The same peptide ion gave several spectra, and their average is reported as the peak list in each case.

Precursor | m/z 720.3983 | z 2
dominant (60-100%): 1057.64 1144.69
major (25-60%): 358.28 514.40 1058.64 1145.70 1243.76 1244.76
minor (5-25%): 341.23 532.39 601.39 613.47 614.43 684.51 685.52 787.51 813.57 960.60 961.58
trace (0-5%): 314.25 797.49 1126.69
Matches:
1. PVVSPFEAVGVNPK, 99%
Modified residues: none
Elemental formula: C67H106N16O19
Monoisotopic mass: 1438.7820 Da
Share of listed intensity explained: 94%
Bonds covered: 9 of 13
Fragment ions: y3-NH3 341.23, y3 358.28, y5 514.40, y6 613.47, y6 isotope 614.43, y7 684.51, y7 isotope 685.52, y8 813.57, y9 960.60, y9 isotope 961.58, y10 1057.64, y10 isotope 1058.64, y11-H2O 1126.69, y11 1144.69, y11 isotope 1145.70, y12 1243.76, y12 isotope 1244.76

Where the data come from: Biological source: Zea mays. Which fragmentation method? HCD. Fragment tolerance: 0.5 m/z.